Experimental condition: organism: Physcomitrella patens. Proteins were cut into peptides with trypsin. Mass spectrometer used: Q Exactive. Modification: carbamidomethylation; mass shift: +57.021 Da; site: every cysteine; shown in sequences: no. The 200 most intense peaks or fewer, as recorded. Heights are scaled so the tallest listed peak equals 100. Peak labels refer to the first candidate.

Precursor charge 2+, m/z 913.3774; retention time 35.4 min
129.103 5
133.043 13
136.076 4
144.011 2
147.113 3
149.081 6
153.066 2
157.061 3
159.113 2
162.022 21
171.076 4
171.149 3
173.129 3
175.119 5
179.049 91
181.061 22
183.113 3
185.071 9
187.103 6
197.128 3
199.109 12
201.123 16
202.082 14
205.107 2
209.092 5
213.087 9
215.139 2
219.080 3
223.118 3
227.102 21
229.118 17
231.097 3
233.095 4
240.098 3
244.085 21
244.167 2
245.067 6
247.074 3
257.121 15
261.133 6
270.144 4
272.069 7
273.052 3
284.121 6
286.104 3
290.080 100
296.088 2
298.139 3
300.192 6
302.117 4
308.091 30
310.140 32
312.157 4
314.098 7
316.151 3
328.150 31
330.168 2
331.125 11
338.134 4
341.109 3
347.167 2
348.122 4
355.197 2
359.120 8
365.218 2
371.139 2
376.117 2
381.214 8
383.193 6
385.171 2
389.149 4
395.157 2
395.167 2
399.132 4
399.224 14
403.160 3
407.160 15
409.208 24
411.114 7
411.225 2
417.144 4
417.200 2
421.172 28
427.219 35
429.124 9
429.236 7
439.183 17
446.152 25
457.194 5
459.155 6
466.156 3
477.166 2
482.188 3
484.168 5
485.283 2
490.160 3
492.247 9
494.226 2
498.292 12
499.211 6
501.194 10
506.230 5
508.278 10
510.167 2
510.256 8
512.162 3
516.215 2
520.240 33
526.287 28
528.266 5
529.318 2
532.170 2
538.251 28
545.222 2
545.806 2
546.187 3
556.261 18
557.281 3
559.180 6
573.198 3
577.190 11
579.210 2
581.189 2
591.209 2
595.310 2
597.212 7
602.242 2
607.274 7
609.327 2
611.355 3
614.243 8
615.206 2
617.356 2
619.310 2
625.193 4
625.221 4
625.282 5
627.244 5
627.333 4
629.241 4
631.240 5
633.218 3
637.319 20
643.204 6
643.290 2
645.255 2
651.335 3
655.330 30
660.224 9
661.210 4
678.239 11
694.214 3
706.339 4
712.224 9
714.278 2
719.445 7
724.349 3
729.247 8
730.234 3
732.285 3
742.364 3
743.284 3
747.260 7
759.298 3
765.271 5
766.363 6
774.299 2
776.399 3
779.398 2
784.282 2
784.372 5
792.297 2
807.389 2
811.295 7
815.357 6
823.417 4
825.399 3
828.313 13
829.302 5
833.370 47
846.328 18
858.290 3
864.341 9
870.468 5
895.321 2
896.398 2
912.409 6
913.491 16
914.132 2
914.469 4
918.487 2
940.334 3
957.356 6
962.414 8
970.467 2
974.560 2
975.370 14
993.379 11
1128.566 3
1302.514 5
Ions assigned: imm C(cam) = 133.04 | y1 = 179.05 | b2 = 202.08 | y2-18 = 290.08 | int. SVE-18 = 298.14 | int. TVV = 300.19 | y2 = 308.09 | int. PET-18 = 310.14 | int. ETV-18 = 312.16 | b3-17 = 314.10 | int. SVE = 316.15 | int. PET = 328.15 | int. ETV = 330.17 | b3 = 331.13 | int. NED-18 = 341.11 | int. DMT = 348.12 | int. NED = 359.12 | int. EDM = 376.12 | y3-18 = 389.15 | y3 = 407.16 | int. TSVE = 417.20 | int. PETV = 427.22 | b4-17 = 429.12 | int. ETVV = 429.24 | b4 = 446.15 | int. EPET = 457.19 | int. EDMT = 477.17 | int. NEDM = 490.16 | y4 = 506.23 | int. PETVV = 526.29 | b5-18 = 559.18 | b5 = 577.19 | y5 = 607.27 | int. PETVVE = 655.33 | b6-18 = 660.22 | b6-17 = 661.21 | b6 = 678.24 | b7-18 = 747.26 | b7 = 765.27 | y7-18 = 815.36 | y7 = 833.37 | b8-18 = 846.33 | b8 = 864.34 | y8 = 962.41 | b9-18 = 975.37 | b9 = 993.38 | b12-18 = 1302.51
Assignment: SNEDMTSVEPETVVEC - 0.99
Mods: only the fixed ones
Molecular formula: C72H116N18O33S2
Mass error: +0.5 ppm
Cleavages seen: 13 of 15
Precursor neutral mass: 1824.740 Da